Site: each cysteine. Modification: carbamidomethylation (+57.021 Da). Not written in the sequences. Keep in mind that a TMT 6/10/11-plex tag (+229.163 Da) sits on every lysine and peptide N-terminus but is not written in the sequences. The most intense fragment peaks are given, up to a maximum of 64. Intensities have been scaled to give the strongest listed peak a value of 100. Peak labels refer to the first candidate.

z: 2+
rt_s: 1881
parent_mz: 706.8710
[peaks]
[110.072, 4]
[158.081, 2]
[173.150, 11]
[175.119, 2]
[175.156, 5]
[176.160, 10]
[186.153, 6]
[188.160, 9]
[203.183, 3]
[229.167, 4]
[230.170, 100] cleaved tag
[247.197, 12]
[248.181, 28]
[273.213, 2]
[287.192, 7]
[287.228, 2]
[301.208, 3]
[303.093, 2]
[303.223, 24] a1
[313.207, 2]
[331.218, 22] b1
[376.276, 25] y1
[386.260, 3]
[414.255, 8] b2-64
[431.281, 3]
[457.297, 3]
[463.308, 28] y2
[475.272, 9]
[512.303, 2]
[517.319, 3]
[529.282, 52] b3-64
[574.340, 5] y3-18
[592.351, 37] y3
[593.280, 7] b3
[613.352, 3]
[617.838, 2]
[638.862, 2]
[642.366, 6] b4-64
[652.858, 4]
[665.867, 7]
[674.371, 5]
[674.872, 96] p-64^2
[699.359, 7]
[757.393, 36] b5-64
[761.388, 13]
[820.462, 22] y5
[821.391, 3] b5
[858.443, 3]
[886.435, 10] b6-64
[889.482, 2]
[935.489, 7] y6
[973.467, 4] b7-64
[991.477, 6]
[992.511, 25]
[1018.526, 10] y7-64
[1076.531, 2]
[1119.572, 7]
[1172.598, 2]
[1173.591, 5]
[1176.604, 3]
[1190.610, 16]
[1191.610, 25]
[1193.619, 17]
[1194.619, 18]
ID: TM(ox)DLDESK 99%
Modified residues: oxidation on M2
Monoisotopic mass: 1411.7270 Da
Intensity explained: 62%
Bond coverage: 6 of 7
Source protein: Alanine--tRNA ligase (PF3D7_1367700, Q8ID31)

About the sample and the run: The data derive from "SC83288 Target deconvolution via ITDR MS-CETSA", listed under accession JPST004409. The origin of the sample is Plasmodium falciparum. The sample: run type: fraction series; material: live cells; treatment: SC83288 dose series and vehicle (DMSO); thermal challenge temperature: 37 °C; TMT channels: 10-point SC83288 concentration range and DMSO; fraction: 8. Protein digestion was performed with trypsin. Acquired on Q Exactive with HCD.